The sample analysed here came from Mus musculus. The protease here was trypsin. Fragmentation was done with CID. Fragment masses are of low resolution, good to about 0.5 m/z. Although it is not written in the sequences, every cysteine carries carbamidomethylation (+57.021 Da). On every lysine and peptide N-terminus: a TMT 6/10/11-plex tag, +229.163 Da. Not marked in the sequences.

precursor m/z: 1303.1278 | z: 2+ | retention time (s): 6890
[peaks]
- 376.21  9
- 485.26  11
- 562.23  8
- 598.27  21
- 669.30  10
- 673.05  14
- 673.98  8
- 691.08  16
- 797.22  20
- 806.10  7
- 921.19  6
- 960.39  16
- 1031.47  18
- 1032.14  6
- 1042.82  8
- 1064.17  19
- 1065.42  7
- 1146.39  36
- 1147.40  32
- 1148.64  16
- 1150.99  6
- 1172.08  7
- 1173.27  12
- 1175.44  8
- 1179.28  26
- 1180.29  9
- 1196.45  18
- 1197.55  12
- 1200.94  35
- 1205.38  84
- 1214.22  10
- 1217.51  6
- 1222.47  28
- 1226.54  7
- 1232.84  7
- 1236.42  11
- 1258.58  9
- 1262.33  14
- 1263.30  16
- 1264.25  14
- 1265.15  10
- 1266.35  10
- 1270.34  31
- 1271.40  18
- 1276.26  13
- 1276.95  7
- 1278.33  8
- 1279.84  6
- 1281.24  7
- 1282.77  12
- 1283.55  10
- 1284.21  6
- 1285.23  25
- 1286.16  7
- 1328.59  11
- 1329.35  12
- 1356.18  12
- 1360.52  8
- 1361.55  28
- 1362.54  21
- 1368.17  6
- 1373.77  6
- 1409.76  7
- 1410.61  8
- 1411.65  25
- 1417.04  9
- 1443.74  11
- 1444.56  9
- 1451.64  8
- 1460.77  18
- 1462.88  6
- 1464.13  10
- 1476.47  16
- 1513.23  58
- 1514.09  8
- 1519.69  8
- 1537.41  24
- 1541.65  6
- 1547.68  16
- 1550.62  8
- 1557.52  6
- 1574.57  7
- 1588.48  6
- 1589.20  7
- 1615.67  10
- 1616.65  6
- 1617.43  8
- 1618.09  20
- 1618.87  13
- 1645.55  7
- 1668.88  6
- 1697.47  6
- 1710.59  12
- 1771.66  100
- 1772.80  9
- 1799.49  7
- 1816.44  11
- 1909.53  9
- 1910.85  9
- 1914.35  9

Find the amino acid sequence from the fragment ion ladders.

Taking the precursor at m/z 1303.1278 with its charge of 2+, we get a neutral mass of 2604.241 Da.

y ladder from the C-terminus, baseline water + proton = 19.018:
y1 376.21: +357.19 = K(+229.16)
y 562.23: +186.02 = a gap (could be W, or A + D, or E + G, or S + V, in either order)
y 691.08: +128.85 = E
y 806.10: +115.02 = D
y 1064.17: +258.07 = a mass that would fit E + E
y 1179.28: +115.11 = D
y 1574.57: +395.29 = an unassigned stretch
y 1645.55: +70.98 = A
From the last y ion to the intact peptide (MH+): 959.70 = an unassigned stretch

b-ion series, N-terminus onward, starting at 1.007 (a proton):
b 485.26: +484.25 = a gap (could be R + V, after taking off the terminal +229.16, in either order)
b 598.27: +113.01 = L/I
b 669.30: +71.03 = A
b 797.22: +127.92 = Q
b 960.39: +163.17 = Y
b 1031.47: +71.08 = A
b 1146.39: +114.92 = D
b 1541.65: +395.26 = an unassigned stretch
b 1799.49: +257.84 = a mass that would fit E + E

b 1146.39 plus y 1179.28 differs from the neutral mass plus two protons by 280.59 = an unassigned stretch

What the steps support is <gap 484.25>LAQYAD<gap 280.59>D<gap 257.84>DE<gap 186.02>K; they leave the rest open. Leu and Ile weigh the same, so both are written L.

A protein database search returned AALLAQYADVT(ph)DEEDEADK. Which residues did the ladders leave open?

- (tmt)-AAL: calculated 484.321, observed 484.25
- VT(ph): calculated 280.082, observed 280.59
- EE: calculated 258.085, observed 257.84
- AD: calculated 186.064, observed 186.02
The peptide's calculated mass is 2604.225 Da.

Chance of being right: 0.99
Marked peaks: 376.21 -> y1 | 562.23 -> y3 | 691.08 -> y4 | 806.10 -> y5 | 1064.17 -> y7 | 1179.28 -> y8 | 1574.57 -> y11 | 1645.55 -> y12 | 485.26 -> b3 | 598.27 -> b4 | 669.30 -> b5 | 797.22 -> b6 | 960.39 -> b7 | 1031.47 -> b8 | 1146.39 -> b9 | 1541.65 -> b12 | 1799.49 -> b14 | 1262.33 -> y9-H3PO4 | 1361.55 -> y10-H3PO4 | 1476.47 -> y11-H3PO4 | 1557.52 -> y11-NH3 | 1710.59 -> y13-H3PO4 | 1909.53 -> y15-H3PO4 | 1328.59 -> b11-H3PO4 | 1443.74 -> b12-H3PO4 | 1217.51 -> a10 | 1771.66 -> a14 | 1147.40 -> b9 iso1 | 1180.29 -> y8 iso1 | 1362.54 -> y10-H3PO4 iso1 | 1444.56 -> b12-H3PO4 iso1